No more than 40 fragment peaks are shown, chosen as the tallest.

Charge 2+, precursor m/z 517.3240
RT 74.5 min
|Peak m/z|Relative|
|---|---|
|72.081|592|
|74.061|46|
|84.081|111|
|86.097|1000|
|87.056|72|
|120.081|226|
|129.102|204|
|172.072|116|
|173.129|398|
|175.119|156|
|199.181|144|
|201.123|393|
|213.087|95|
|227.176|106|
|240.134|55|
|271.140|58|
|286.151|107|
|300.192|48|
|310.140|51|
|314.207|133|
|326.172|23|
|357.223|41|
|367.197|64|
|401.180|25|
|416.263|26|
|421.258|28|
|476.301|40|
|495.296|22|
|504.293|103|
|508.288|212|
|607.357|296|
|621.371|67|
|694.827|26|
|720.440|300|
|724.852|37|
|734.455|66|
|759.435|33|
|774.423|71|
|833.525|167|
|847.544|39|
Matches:
1. SLILVSFVR (99%)
Mods: none
Calculated monoisotopic mass: 1032.6332 Da
Mass error: +0.3 ppm
Explained intensity: 72%
Backbone bonds with an ion: 6 of 8
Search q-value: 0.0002
From protein: DNA replication ATP-dependent helicase/nuclease DNA2 (Dna2, Q6ZQJ5)
Labelled peaks: [(72.081, "V immonium"), (86.097, "L/I immonium"), (120.081, "F immonium"), (173.129, "a2"), (175.119, "y1"), (199.181, "int(LI-28)"), (201.123, "b2"), (227.176, "int(LI)"), (300.192, "int(LVS)"), (314.207, "b3"), (421.258, "y3"), (508.288, "y4"), (607.357, "y5"), (720.440, "y6"), (833.525, "y7")]

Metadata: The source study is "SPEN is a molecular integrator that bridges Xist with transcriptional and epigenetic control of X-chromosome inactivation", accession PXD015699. The material is from Mus musculus. Sample details: material: nuclear extract; extract: GFP-trap immunoprecipitate. Proteins were digested with trypsin. Acquisition: HCD on Q Exactive HF-X.